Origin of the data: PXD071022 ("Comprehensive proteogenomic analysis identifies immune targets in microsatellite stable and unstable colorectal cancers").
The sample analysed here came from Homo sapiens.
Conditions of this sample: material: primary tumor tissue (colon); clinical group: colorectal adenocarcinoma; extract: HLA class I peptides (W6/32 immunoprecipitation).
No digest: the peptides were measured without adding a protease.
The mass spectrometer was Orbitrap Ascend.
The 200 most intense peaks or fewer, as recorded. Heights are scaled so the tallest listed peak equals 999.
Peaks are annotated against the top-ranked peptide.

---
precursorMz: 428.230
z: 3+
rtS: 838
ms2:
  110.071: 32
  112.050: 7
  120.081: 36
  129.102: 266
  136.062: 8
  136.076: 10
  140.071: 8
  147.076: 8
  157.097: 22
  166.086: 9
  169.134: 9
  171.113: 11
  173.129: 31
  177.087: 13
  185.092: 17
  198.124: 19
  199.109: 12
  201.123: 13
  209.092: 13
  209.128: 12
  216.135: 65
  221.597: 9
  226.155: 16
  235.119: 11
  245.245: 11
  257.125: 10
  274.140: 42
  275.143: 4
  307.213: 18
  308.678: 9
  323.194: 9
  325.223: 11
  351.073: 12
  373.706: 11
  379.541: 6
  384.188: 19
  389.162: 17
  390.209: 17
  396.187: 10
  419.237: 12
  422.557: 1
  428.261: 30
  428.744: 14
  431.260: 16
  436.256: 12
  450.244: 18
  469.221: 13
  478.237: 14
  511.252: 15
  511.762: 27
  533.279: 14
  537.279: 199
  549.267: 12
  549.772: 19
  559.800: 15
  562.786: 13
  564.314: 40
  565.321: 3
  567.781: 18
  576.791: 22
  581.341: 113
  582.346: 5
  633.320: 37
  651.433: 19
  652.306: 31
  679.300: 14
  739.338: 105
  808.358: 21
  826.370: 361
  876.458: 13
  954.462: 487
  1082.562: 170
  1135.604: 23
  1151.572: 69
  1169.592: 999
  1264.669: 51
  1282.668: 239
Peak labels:
166.086  y1 +F
450.244  y3 +RQ
537.279  y4 +S
652.306  y5 +D
739.338  y6 +S
826.370  y7 +S
954.462  y8 +K
1082.562  y9 +K
1169.592  y10 +S
201.123  b2 +IS
373.706  b7++
808.358  y7-H2O
469.221  y8-NH3++
1151.572  y10-H2O
576.791  y10-NH3++
173.129  a2
422.557  precursor-NH3+++
1282.668  precursor
198.124  int SK-H2O
216.135  int SK
431.260  int SKKS
120.081  immonium F
Likeliest peptide: ISKKSSDSRQF
How sure: near certain, 99%
Other possibilities: none
Modifications: none
Elemental formula: C54H91N17O19
Monoisotopic mass: 1281.6677 Da
Backbone bonds with an ion: 9 of 10
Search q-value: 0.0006
Organism: Homo sapiens
Neutral mass: 1281.668 Da
Order not fixed by the main ion series: R9-Q10